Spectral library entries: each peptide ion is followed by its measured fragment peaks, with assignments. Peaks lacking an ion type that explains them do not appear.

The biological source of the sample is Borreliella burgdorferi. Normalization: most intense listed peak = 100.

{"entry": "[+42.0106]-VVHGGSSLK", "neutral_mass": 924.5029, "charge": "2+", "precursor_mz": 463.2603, "mz_values": [84.0807,86.0963,110.0712,129.1021,130.0861,147.1127,237.1349,252.1091,260.1971,343.1859,392.7204,491.2845,548.3060,685.3655,784.4343], "intensity_values": [41,75,100,73,40,44,5,4,8,47,15,7,38,33,8], "annotation": ["imm(K-NH3)","imm(L/I)","imm(H)","y_1-H2O","y_1-NH3","y_1","internal VH","internal HGG","y_2","y_7++","y_8++","y_5","y_6","y_7","y_8"]}
Assignment confidence: high